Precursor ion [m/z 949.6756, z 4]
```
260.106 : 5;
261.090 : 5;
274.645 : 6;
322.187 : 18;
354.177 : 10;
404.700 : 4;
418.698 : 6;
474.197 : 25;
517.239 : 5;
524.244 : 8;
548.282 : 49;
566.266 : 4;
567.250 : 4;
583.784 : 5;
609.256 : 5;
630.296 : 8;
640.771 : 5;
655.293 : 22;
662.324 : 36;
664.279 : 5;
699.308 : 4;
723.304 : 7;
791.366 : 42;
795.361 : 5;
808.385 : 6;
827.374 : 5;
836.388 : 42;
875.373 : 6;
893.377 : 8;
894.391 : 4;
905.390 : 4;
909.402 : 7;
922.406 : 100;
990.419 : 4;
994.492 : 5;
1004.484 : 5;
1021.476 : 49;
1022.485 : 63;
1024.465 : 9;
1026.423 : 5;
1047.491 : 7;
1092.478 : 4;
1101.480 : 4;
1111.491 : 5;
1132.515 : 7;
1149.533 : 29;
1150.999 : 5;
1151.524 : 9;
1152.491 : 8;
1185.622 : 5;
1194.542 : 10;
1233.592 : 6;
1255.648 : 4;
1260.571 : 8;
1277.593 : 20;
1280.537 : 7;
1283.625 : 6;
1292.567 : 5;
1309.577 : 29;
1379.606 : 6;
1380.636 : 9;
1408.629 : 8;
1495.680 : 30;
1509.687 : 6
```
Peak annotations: 922.41 is y7 | 1022.49 is b11 | 548.28 is y4 | 1021.48 is y8 | 791.37 is y6 | 662.32 is y5 | 1495.68 is b15 | 1149.53 is y9 | 474.20 is internal PNFD | 1277.59 is y10 | 322.19 is y2 | 354.18 is internal PQQ | 1408.63 is y11 | 1260.57 is y10-NH3 | 630.30 is y10-H2O 2+ | 1132.52 is y9-NH3 | 909.40 is b10 | 1509.69 is y12 | 1379.61 is b25-NH3 2+ | 274.65 is y4 2+ | 1233.59 is b13 | 1004.48 is b11-H2O | 795.36 is b8 | 994.49 is a11 | 1151.00 is y18 2+ | 260.11 is internal MQ | 664.28 is internal PQQYM(ox) | 517.24 is internal PQQY | 261.09 is internal ME | 699.31 is internal PNFDPQ | 566.27 is y9-H2O 2+
Sequence: SVPTGSHEGGLPNFDPQQYM(ox)QTMQQVMENPEFR
Confidence: 0.95
Runners-up: -
Calculated monoisotopic mass: 3794.6763 Da; Error: -0.8 ppm; Intensity explained: 68%; Backbone bonds with an ion: 15 of 32

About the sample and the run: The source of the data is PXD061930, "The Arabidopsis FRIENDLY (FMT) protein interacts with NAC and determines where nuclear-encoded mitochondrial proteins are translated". Sample from Arabidopsis thaliana. The sample: material: seedlings; time: 8 days growth, 6 h biotin labelling; medium: liquid medium; extract: streptavidin-purified biotinylated proteins, on-bead trypsin digest. Proteolysis: trypsin. Data acquired on Q Exactive Plus.